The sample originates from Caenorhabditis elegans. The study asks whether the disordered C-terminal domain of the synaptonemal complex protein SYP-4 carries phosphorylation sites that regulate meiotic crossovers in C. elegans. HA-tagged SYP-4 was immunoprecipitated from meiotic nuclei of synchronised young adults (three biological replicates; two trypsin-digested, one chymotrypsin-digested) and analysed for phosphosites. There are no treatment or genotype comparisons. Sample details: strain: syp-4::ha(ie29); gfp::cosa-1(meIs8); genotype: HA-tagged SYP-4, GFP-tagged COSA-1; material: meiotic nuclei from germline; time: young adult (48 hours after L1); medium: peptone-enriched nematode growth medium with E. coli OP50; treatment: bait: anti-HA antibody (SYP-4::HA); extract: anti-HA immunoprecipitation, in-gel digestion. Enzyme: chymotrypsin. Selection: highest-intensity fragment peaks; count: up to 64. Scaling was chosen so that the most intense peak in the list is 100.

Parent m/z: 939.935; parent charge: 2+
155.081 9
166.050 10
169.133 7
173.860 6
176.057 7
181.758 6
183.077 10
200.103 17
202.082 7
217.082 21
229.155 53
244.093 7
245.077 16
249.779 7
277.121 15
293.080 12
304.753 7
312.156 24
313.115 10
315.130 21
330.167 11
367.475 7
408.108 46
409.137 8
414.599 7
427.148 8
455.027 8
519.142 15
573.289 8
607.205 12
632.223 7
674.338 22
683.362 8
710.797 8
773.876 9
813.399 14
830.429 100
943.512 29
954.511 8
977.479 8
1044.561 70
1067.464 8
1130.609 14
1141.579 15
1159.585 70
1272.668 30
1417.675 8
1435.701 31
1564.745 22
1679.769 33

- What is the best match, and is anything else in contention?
  AQDEM[Dioxidation]IDTIGVTRGHGF (very likely, 90%)

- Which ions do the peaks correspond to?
  830.429 [y(8)] | 1159.585 [y(11)] | 1044.561 [y(10)] | 408.108 [internal DEM[Dioxidation]] | 1679.769 [y(15)] | 1435.701 [y(13)] | 1272.668 [y(12)] | 943.512 [y(9)] | 312.156 [internal IDT-H2O] | 674.338 [y(6)] | 1564.745 [y(14)] | 217.082 [internal DT] | 315.130 [b(3)] | 200.103 [b(2)] | 245.077 [internal DE] | 277.121 [internal M[Dioxidation]I] | 1141.579 [y(11)-H2O] | 813.399 [y(8)-NH3] | 607.205 [b(5)] | 293.080 [internal EM[Dioxidation]] | 330.167 [internal IDT] | 183.077 [b(2)-NH3] | 773.876 [y(14)-H2O++] | 427.148 [b(4)-NH3] | 573.289 [y(5)] | 244.093 [internal QD]

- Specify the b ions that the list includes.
  b2, b3 and b5.

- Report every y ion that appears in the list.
  y5, y6, y8, y9, y10, y11, y12, y13, y14 and y15.